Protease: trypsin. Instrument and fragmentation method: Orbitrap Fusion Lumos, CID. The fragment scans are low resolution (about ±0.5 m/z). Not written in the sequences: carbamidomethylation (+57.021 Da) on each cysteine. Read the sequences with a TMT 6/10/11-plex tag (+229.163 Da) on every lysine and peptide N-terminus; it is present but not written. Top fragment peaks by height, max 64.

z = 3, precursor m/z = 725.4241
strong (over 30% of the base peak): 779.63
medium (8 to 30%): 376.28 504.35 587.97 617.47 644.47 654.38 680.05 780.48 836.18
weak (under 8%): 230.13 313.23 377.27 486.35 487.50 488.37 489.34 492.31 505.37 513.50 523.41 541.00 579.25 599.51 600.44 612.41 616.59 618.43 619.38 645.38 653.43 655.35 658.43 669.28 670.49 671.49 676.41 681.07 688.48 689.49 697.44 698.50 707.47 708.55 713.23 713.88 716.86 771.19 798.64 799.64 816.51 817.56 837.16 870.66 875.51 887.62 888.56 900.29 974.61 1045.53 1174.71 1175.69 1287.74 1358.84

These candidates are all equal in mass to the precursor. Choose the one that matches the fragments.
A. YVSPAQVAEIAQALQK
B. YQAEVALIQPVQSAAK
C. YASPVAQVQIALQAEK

YVSPAQVAEIAQALQK, candidate A. The matched b and y ions number 17 for A, 1 for B and 5 for C.

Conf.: very strong
Interpreted peaks: 376.28 y(1); 377.27 y(1) 13C; 486.35 y(2)-H2O; 504.35 y(2); 505.37 y(2) 13C; 523.41 b(8) 2+; 587.97 b(9) 2+; 599.51 y(3)-H2O; 600.44 y(3)-NH3; 617.47 y(3); 618.43 y(3) 13C; 644.47 b(10) 2+; 680.05 b(11) 2+; 688.48 y(4); 689.49 y(4) 13C; 779.63 b(13) 2+; 816.51 y(5); 817.56 y(5) 13C; 836.18 b(14) 2+; 887.62 y(6); 888.56 y(6) 13C; 900.29 b(15) 2+; 974.61 b(7); 1174.71 b(9); 1175.69 b(9) 13C; 1287.74 b(10)